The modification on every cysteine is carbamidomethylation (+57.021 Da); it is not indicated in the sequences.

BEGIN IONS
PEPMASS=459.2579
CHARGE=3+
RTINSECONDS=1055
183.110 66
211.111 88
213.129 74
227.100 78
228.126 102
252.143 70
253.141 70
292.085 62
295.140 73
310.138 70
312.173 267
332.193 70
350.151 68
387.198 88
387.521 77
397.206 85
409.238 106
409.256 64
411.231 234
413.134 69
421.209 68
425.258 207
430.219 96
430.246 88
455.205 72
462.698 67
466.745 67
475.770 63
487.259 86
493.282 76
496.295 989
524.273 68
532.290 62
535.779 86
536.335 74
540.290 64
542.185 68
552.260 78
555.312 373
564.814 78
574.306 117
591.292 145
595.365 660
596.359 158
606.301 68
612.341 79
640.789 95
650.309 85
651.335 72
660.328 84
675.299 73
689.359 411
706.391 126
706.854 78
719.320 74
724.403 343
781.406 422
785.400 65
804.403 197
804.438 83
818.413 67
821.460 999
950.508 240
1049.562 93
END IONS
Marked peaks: 312.173 -> y2 +HR, 425.258 -> y3 +I, 213.129 -> y3^2+, 496.295 -> y4 +A, 595.365 -> y5 +V, 724.403 -> y6 +E, 821.460 -> y7 +P, 411.231 -> y7^2+, 950.508 -> y8 +E, 1049.562 -> y9 +V, 555.312 -> b5, 781.406 -> b7 +PE, 706.391 -> y6-H2O, 804.438 -> y7-NH3, 466.745 -> y8-H2O^2+, 564.814 -> y10-H2O^2+, 409.238 -> b4-NH3, 227.100 -> internal EP, 397.206 -> internal PEVA, 552.260 -> internal PVEPE
Best match: KTPVEPEVAIHR (confidence 99%)
Precursor mass error: -7.3 ppm
Bond coverage: 8 of 11
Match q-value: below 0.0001
Species: Homo sapiens
Observed mass: 1374.752 Da
Residues whose order the peaks leave open: K1-P3, H11-R12

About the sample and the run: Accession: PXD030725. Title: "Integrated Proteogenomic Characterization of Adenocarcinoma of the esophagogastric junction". Organism: Homo sapiens. Experimental condition: material: esophagogastric junction tissue. The proteins underwent trypsin digestion. Instrument: autoflex.